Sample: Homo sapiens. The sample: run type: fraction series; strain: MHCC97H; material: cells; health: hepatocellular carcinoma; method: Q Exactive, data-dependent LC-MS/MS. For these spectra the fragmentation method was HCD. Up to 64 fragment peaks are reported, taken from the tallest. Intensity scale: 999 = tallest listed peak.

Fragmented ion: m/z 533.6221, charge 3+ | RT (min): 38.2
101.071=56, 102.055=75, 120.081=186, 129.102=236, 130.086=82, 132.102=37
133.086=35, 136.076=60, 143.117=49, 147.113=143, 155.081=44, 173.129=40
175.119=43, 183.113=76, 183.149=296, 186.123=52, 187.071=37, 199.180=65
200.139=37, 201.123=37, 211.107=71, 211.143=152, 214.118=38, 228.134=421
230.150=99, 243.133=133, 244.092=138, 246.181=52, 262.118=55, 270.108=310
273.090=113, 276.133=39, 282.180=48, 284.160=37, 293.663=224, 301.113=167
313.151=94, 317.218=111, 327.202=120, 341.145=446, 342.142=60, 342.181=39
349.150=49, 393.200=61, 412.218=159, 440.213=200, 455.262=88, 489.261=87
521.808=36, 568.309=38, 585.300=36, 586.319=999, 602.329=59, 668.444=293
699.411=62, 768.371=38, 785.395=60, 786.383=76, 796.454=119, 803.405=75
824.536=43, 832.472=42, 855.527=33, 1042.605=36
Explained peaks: 147.113 (y1+ +K); 246.181 (y2+ +V); 317.218 (y3+ +A); 489.261 (y5+ +GD); 586.319 (y6+ +P); 293.663 (y6++); 796.454 (y8+ +PL); 228.134 (b2+ +LN); 327.202 (b3+ +V); 455.262 (b4+ +Q); 602.329 (b5+ +F); 803.405 (b7+ +NS); 129.102 (y1-H2O+); 130.086 (y1-NH3+); 568.309 (y6-H2O+); 211.107 (b2-NH3+); 585.300 (b5-NH3+); 785.395 (b7-H2O+); 786.383 (b7-NH3+); 200.139 (a2+); 155.081 (int(PG)); 183.149 (int(PL-CO)); 186.123 (int(NV-CO)); 187.071 (int(DA)); 211.143 (int(PL)); 214.118 (int(NV)); 244.092 (int(GDA)); 262.118 (int(FN)); 270.108 (int(PGD)); 276.133 (int(QF)); 341.145 (int(PGDA)); 349.150 (int(FNS)); 412.218 (int(NSPL)); 440.213 (int(PGDAV)); 101.071 (Q immonium); 120.081 (F immonium)
Interpretation: LNVQFNSPLPGDAVK, probability 0.99
Modified residues: none | Formula: C72H115N19O22 | Precursor error: -1.2 ppm | Intensity explained: 73% | Protein: Filamin-B (FLNB, O75369) | Location: 880-894 | Species: Homo sapiens | Stretches of unproven order: L1-N2, N6-S7, P8-L9, G11-D12